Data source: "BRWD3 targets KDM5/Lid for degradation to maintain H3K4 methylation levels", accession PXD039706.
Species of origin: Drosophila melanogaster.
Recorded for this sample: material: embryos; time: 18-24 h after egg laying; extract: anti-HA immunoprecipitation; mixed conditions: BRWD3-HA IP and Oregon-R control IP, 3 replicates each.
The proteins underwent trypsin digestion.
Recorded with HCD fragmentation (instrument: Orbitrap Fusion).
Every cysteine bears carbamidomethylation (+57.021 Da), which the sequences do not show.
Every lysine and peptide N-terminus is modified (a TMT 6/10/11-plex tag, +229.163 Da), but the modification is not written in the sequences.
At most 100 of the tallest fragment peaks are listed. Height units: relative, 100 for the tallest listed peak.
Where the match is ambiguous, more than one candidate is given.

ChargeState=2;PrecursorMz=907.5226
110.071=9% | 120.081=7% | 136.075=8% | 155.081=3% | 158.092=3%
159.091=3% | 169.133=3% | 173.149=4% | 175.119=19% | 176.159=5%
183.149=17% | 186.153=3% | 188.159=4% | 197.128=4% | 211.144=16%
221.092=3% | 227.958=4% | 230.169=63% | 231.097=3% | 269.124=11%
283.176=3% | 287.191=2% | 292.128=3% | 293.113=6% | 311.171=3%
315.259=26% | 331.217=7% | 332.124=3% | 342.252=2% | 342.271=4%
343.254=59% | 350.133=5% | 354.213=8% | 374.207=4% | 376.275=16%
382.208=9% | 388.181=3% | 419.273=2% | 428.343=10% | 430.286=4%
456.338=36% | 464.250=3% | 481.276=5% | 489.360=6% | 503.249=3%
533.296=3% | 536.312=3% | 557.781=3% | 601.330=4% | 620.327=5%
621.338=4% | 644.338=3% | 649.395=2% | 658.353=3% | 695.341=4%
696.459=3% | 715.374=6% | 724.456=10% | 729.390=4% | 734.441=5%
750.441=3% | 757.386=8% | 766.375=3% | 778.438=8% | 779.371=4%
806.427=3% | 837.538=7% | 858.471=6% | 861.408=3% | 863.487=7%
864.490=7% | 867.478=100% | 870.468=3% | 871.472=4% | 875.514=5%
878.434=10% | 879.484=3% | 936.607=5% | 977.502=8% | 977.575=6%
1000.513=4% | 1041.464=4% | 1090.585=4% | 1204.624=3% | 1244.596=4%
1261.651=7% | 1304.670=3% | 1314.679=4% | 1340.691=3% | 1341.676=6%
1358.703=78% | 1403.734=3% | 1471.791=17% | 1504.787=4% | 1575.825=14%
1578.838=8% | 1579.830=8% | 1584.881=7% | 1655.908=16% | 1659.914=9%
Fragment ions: y1 (175.12), y5 (601.33), y6 (658.35), y7 (715.37), y8 (878.43), y9 (977.50), y10 (1090.59), y11 (1204.62), y12 (1261.65), y13 (1358.70), y14 (1471.79), b1 (343.25), b2 (456.34), b5 (724.46), b6 (837.54), b7 (936.61), y1-NH3 (158.09), y3-NH3 (388.18), y8-NH3 (861.41), y13-H2O (1340.69), y13-NH3 (1341.68), a1 (315.26), a2 (428.34), a5 (696.46), int. PGN (269.12), int. GGPV (311.17), int. LPGN (382.21), int. PGNIV (481.28), int. PGNIVY (644.34), imm. Y (136.08), cleaved tag (230.17)
ID: LLPGNIVYGGPVTER [secure, 99%]
Formula: C80[13C]4H137N20[15N]O23 | Mass error: +0.3 ppm | Explained intensity: 49% | Cleavages seen: 11 of 14 | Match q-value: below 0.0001 | Source protein: Luciferin 4-monooxygenase (Dmel\CG6178, Q9VCC6) | Position in protein: 5-19 | Measured neutral mass: 1813.031 Da | Residues whose order the peaks leave open: P11-E14